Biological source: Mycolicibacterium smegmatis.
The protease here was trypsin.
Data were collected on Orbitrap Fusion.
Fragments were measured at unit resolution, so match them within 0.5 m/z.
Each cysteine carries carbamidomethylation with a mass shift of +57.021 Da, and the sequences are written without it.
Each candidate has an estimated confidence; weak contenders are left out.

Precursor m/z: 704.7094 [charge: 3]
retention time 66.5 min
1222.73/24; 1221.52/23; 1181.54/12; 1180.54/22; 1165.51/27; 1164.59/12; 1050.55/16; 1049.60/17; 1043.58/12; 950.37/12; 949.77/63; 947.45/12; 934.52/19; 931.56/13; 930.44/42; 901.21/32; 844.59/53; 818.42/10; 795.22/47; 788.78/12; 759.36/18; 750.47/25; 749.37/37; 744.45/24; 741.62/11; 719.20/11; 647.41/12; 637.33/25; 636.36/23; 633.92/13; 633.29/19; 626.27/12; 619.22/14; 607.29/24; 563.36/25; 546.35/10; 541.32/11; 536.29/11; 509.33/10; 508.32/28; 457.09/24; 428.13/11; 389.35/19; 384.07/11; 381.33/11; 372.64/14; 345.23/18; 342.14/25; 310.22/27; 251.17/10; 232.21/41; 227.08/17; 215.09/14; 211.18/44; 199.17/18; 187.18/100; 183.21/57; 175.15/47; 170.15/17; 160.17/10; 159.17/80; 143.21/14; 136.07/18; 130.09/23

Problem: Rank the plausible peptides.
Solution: TLPLVAEHAHIWHAFVDR, very high, 99%

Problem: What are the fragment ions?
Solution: {"187.18": "a2", "159.17": "immonium W", "949.77": "y16^2+", "844.59": "y14^2+", "175.15": "y1", "795.22": "y13^2+", "930.44": "y7", "901.21": "y15^2+", "607.29": "y5", "744.45": "y6", "1180.54": "y9", "389.35": "y3", "759.36": "y12^2+", "215.09": "b2", "931.56": "y7 isotope", "626.27": "y10^2+", "788.78": "b14^2+", "1043.58": "y8", "1181.54": "y9 isotope", "536.29": "y4"}

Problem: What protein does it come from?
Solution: Coenzyme F420-dependent N5 N10-methylene tetrahydromethanopterin reductase-like protein (MSMEI_6722, I7FVZ5), residues 167 to 184; the same sequence is also encoded elsewhere (other genes: 1).

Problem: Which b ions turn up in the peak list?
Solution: b2 and b14.

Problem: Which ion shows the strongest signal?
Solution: m/z 187.18 is identified as a2, representing the first 2 residues (TL), charge 1+, minus CO.